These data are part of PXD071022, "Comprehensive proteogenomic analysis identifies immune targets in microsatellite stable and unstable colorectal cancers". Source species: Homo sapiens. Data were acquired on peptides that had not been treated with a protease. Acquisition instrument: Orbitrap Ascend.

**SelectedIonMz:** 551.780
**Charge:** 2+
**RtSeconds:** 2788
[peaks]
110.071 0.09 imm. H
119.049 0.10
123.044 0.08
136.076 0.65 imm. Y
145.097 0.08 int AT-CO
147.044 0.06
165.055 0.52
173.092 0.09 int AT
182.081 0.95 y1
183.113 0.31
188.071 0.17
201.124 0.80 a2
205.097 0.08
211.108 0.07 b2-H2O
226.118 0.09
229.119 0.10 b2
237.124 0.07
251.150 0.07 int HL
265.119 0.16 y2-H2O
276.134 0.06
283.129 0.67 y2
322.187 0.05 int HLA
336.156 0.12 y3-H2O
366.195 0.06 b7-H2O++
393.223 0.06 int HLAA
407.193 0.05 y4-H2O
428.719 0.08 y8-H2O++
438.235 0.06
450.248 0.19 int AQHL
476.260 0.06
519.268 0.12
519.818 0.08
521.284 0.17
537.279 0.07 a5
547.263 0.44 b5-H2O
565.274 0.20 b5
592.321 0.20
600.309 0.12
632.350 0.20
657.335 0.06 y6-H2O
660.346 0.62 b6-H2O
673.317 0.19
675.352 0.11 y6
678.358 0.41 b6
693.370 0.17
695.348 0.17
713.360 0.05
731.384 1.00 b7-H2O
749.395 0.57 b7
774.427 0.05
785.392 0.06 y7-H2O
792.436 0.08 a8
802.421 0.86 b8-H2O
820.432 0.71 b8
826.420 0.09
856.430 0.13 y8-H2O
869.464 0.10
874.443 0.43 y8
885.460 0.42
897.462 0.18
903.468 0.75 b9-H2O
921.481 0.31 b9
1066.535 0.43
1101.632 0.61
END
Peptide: EVAQHLAATY
Match confidence: 0.99
Alternatives: none in contention
Mods: none
Calculated mass: 1101.5455 Da
Matched intensity: 69%
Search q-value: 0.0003
Source protein: Glycerol-3-phosphate dehydrogenase, mitochondrial (GPD2, P43304)
Residues: 492-501
Measured neutral mass: 1101.545 Da